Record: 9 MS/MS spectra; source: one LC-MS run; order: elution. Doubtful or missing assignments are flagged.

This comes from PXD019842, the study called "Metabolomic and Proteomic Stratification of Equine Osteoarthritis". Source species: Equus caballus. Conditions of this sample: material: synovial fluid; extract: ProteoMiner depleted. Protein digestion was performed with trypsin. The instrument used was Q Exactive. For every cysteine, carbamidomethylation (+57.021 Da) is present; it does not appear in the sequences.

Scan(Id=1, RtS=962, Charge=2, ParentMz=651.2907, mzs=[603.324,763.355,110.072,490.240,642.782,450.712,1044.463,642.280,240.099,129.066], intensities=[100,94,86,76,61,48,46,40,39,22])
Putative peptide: EQGSHCISGNGR (confidence 90%)
Explained intensity: 96%; Organism: Equus caballus; Residues the ladder does not order: E1-Q2, G3-S4, S8-R12
Peak labels: y6 = 603.324; y7 = 763.355; imm. H = 110.072; y5 = 490.240; p-NH3++ = 642.782; y8++ = 450.712; y10 = 1044.463; p-H2O++ = 642.280; b2-H2O = 240.099

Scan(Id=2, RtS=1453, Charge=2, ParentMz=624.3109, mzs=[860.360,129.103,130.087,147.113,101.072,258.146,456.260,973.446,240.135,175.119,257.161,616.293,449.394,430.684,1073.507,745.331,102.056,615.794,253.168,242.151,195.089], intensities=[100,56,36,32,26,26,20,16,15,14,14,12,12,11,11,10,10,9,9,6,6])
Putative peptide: LRADCEDLQK (confidence 99%)
Explained intensity: 87%; Organism: Equus caballus; Residues the ladder does not order: L1-D4
Peak labels: b7 = 860.360; y1-H2O = 129.103; y1-NH3 = 130.087; y1 = 147.113; imm. Q = 101.072; y2-NH3 = 258.146; b4 = 456.260; b8 = 973.446; y2-H2O = 257.161; b5 = 616.293; b7++ = 430.684; b6 = 745.331; imm. E = 102.056; p-NH3++ = 615.794; b2-NH3 = 253.168; int. LQ = 242.151

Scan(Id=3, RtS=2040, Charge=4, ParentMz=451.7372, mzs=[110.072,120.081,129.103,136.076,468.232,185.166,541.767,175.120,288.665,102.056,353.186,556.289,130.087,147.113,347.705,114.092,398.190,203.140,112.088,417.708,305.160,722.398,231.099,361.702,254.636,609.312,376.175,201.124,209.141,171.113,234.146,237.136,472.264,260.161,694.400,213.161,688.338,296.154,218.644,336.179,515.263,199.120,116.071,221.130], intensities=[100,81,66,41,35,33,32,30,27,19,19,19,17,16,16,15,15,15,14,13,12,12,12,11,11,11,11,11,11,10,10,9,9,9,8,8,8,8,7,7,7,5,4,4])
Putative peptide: HVRDTLFTEESGTRR (confidence 99%)
Explained intensity: 61%; Organism: Equus caballus; Residues the ladder does not order: R3-D4, S11-R14
Peak labels: imm. H = 110.072; imm. F = 120.081; y8++ = 468.232; y9++ = 541.767; y1 = 175.120; y5++ = 288.665; imm. E = 102.056; y6++ = 353.186; y14+++ = 556.289; imm. R-NH3 = 112.088; y7++ = 417.708; b5++ = 305.160; b6 = 722.398; int. TE = 231.099; b6++ = 361.702; b4++ = 254.636; b5 = 609.312; a2 = 209.141; b2 = 237.136; y4-NH3 = 472.264; a6 = 694.400; y6-NH3 = 688.338; b5-H2O++ = 296.154

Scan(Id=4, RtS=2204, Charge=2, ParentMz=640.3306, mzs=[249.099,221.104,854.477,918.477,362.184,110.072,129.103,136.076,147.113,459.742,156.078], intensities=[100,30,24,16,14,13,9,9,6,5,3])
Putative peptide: (-17.03)-QHLPGQQM(+15.99)TLK (confidence 85%)
Explained intensity: 95%; Organism: Equus caballus; Residues the ladder does not order: Q1-H2, P4-L10
Peak labels: b2 = 249.099; a2 = 221.104; y8-CH4SO = 854.477; y8 = 918.477; b3 = 362.184; imm. H = 110.072; y1-H2O = 129.103; y1 = 147.113; y8++ = 459.742

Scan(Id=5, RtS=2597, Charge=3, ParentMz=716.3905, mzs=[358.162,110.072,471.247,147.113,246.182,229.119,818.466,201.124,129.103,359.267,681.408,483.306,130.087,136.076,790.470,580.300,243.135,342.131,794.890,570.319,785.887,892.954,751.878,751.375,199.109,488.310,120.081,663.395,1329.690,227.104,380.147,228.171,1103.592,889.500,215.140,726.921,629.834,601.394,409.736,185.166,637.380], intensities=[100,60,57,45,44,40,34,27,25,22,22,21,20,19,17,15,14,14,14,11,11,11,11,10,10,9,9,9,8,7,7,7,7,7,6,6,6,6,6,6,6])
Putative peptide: GRVAVPTHPEDVGDASLTVVK (confidence 99%)
Explained intensity: 60%; Organism: Equus caballus; Residues the ladder does not order: G1-V5, P6-T7, P9-E10, G13-A15, L17-V19
Peak labels: imm. H = 110.072; y1 = 147.113; y2 = 246.182; b8 = 818.466; int. SL = 201.124; y1-H2O = 129.103; b7 = 681.408; b5 = 483.306; y1-NH3 = 130.087; a8 = 790.470; b11++ = 580.300; int. PED = 342.131; b16++ = 794.890; b16-H2O++ = 785.887; b18-H2O++ = 892.954; b15++ iso1 = 751.878; b15++ = 751.375; int. PT = 199.109; b7-H2O = 663.395; y13 = 1329.690; int. PE = 227.104; y2-H2O = 228.171; y11 = 1103.592; y9 = 889.500; y4-NH3++ = 215.140; b12++ = 629.834; b8++ = 409.736

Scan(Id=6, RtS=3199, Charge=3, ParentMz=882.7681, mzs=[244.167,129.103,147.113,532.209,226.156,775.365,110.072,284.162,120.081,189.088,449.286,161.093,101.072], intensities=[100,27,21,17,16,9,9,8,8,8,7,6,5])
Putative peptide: TSLQDFHLDEERTVTVPTMSDPK (confidence 60%)
Peak labels: y2 = 244.167; y1-H2O = 129.103; y1 = 147.113; int. PTMSD = 532.209; y2-H2O = 226.156; y7 = 775.365; imm. H = 110.072; b3-H2O = 284.162; imm. F = 120.081; b2 = 189.088; a2 = 161.093; imm. Q = 101.072

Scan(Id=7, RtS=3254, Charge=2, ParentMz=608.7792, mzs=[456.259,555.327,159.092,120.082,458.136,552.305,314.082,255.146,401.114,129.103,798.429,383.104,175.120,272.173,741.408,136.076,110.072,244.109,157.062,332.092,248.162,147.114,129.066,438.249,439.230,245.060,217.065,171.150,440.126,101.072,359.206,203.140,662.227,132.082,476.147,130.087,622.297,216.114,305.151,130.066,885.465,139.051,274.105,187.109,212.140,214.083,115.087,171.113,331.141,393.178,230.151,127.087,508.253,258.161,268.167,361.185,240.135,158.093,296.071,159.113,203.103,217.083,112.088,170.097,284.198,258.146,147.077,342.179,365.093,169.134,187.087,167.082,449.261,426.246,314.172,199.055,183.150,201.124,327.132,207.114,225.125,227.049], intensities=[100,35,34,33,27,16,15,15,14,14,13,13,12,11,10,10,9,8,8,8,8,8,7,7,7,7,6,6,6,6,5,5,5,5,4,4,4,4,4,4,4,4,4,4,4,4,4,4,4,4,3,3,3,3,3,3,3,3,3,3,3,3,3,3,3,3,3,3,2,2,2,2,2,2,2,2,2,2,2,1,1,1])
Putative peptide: not identified

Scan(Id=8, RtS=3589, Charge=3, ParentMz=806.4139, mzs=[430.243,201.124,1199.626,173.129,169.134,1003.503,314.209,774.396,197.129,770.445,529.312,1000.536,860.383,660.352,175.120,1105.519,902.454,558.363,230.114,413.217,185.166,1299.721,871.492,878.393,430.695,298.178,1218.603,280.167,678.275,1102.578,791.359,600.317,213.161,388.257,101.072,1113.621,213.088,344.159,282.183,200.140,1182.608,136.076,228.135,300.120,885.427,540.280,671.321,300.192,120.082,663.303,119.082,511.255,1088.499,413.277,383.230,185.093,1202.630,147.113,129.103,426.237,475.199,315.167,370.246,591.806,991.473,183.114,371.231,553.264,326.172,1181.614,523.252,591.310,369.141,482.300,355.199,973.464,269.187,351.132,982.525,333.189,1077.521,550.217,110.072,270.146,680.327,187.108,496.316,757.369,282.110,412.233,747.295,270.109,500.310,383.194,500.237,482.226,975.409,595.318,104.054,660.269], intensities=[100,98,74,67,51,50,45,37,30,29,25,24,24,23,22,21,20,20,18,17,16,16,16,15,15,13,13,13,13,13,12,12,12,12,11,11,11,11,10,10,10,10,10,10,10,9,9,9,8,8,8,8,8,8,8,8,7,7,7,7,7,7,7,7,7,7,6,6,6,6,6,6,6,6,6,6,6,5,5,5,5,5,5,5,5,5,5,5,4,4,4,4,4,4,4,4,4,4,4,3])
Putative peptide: LPDSSYQSINIPVTQNMVPSAR (confidence 99%)
Explained intensity: 59%; Organism: Equus caballus; Residues the ladder does not order: L1-D3, S20-A21
Peak labels: y4 = 430.243; y11 = 1199.626; int. PV-CO = 169.134; y9 = 1003.503; y7 = 774.396; int. PV = 197.129; y5 = 529.312; b8-H2O = 860.383; y6 = 660.352; y1 = 175.120; b10 = 1105.519; y8 = 902.454; int. TQ = 230.114; y4-NH3 = 413.217; b8 = 878.393; a3 = 298.178; b11 = 1218.603; int. PDSSYQ = 678.275; y10 = 1102.578; b7 = 791.359; y11++ = 600.317; imm. Q = 101.072; int. PD = 213.088; int. TQN = 344.159; int. IN-CO = 200.140; y11-NH3 = 1182.608; imm. Y = 136.076; int. IN = 228.135; int. PDS = 300.120; y8-NH3 = 885.427; int. PVTQN = 540.280; int. PVTQNM = 671.321; b6 = 663.303; b10-NH3 = 1088.499; int. PS = 185.093; int. PVTQ = 426.237; int. TQNM = 475.199; int. SIN = 315.167; y11-NH3++ = 591.806; b9 = 991.473; b3 = 326.172; y11-H2O = 1181.614; y11-H2O++ = 591.310; int. VPSA = 355.199; b9-H2O = 973.464; y3 = 333.189; a10 = 1077.521; int. PDSSY = 550.217; y7-NH3 = 757.369; int. PDS-H2O = 282.110; y4-H2O = 412.233; b5 = 500.237; b5-H2O = 482.226; imm. M = 104.054
Probable co-eluting peptide: TVIVSIETPDGIQIK (2+), giving y1 = 147.113; b2 = 201.124; b3 = 314.209; y3 = 388.257; b4 = 413.277; b5 = 500.310; y5 = 558.363; y7 = 770.445; y8 = 871.492; y9 = 1000.536; y10 = 1113.621; y12 = 1299.721

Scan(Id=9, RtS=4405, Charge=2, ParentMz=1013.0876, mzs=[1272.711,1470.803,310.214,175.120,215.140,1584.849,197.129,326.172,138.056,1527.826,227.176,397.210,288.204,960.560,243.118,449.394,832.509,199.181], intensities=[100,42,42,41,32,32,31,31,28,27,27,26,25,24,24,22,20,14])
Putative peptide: LTLLGGPTPNTGAALNFVLR (confidence 90%)
Explained intensity: 78%; Organism: Equus caballus; Residues the ladder does not order: L1-T2, P7-T8, P9-T11, G12-A13, A14-V18
Peak labels: y12 = 1272.711; y14 = 1470.803; b3-H2O = 310.214; y1 = 175.120; b2 = 215.140; y16 = 1584.849; b2-H2O = 197.129; y15 = 1527.826; int. LL = 227.176; y2 = 288.204; y9 = 960.560; y7 = 832.509; int. LL-CO = 199.181